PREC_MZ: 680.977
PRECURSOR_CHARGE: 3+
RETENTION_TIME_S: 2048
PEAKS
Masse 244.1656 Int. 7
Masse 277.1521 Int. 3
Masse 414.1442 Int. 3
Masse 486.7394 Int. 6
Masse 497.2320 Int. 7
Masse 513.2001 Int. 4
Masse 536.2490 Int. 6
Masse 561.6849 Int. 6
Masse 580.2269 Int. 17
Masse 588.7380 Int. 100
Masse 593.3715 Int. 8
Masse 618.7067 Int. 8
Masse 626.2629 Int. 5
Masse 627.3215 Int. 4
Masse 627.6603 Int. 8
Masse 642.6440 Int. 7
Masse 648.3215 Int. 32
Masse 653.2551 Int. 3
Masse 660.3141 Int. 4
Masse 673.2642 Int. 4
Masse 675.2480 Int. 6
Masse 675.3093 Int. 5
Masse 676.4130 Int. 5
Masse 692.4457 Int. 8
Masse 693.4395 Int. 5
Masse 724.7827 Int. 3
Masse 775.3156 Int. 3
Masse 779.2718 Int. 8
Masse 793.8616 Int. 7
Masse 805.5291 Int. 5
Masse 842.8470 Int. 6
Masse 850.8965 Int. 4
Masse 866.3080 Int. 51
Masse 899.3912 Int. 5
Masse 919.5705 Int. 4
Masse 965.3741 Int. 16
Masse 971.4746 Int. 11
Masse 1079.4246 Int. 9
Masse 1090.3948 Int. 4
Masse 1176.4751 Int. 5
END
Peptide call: M(+15.99)HEFHS(+79.97)QENLVVHIPK
Confidence: strong, 90%
Mods: oxidation on M1 and phosphorylation on S6
Molecular formula: C87H134N25O28PS
Monoisotopic mass: 2039.9288 Da
Bond coverage: 7 of 15
Source protein: StAR-related lipid transfer protein 13 (STARD13, Q9Y3M8)
Protein positions: 384-399
Observed mass: 2039.909 Da
Order not shown by the fragments: M1-E3, F4-E8, V12-H13, P15-K16
Annotated peaks:
244.17 y2
414.14 b3
561.68 b8^2
593.37 y5
618.71 b9^2
626.26 b10-H3PO4^2
648.32 prec-H3PO4^3
675.25 b10^2
675.31 prec-NH3^3
692.45 y6
724.78 b11^2
793.86 b13-H3PO4^2
805.53 y7
842.85 b13^2
899.39 b14^2
919.57 y8

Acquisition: Derived from Homo sapiens. Proteogenomic study of adenocarcinoma of the esophagogastric junction (AEG), profiling the proteome and phosphoproteome of tumor tissues and paired normal adjacent tissues from 103 untreated patients. Tumor versus normal differences and proteomic subtypes of tumors were examined. The peptides come from proteins digested with trypsin. The peptides were measured on autoflex.